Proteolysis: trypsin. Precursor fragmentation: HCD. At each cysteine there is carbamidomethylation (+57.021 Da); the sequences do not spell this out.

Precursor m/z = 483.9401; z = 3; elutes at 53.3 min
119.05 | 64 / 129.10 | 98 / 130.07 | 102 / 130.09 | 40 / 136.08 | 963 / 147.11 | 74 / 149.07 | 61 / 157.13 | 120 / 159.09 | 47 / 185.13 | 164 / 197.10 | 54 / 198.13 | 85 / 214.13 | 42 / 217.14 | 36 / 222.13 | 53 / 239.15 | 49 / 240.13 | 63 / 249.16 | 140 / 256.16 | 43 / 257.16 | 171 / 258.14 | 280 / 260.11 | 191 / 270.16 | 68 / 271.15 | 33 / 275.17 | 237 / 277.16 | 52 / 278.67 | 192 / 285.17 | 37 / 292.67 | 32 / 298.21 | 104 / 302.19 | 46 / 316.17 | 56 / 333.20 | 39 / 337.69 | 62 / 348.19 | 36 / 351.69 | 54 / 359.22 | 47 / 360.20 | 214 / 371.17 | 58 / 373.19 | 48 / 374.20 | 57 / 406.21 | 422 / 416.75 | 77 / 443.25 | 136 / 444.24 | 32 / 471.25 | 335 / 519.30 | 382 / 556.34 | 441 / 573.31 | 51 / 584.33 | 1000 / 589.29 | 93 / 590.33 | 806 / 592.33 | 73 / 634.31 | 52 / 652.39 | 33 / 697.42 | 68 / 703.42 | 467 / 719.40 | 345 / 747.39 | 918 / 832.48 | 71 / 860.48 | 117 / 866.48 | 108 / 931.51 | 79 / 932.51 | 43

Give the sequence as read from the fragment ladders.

From precursor m/z 483.9401 and charge 3+, the neutral mass comes to 1448.798 Da.

Here is the y series, read from the C-terminus and starting from water plus a proton (19.018):
y1 147.11: +128.09 = K
y2 275.17: +128.06 = Q
y3 406.21: +131.04 = M
y4 519.30: +113.09 = L/I
y5 590.33: +71.03 = A
y6 703.42: +113.09 = L/I
y7 866.48: +163.06 = Y
Interval from the last y ion to the full peptide (MH+): 583.33 = a gap (residues unknown)

The b-ion series, read from the N-terminus, with a start of 1.007 (one proton):
b2 214.13: +213.12 = perhaps G + R, or N + V (order unknown)
b3 285.17: +71.04 = A
b4 471.25: +186.08 = W
b5 584.33: +113.08 = L/I
b6 747.39: +163.06 = Y
b7 860.48: +113.09 = L/I
b8 931.51: +71.03 = A

What the steps support is {213.12}AWLYLALMQK; they leave the rest open. Read L as L or I.

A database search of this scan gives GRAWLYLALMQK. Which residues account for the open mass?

- GR: calculated 213.123, observed 213.12
The whole peptide comes to 1448.796 Da, against 1448.798 measured.

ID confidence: 99%
Peak identities: 147.11 y1, 275.17 y2, 406.21 y3, 519.30 y4, 590.33 y5, 703.42 y6, 866.48 y7, 214.13 b2, 285.17 b3, 471.25 b4, 584.33 b5, 292.67 b5²⁺, 747.39 b6, 374.20 b6²⁺, 860.48 b7, 931.51 b8, 129.10 y1-H2O, 130.09 y1-NH3, 257.16 y2-H2O, 258.14 y2-NH3, 573.31 y5-NH3, 197.10 b2-NH3, 443.25 a4, 556.34 a5, 719.40 a6, 832.48 a7, 157.13 internal LA-CO, 185.13 internal LA, 249.16 internal LY-CO, 260.11 internal MQ, 277.16 internal LY, 298.21 internal LAL, 316.17 internal ALM, 348.19 internal YLA, 373.19 internal LMQ, 136.08 immonium Y, 159.09 immonium W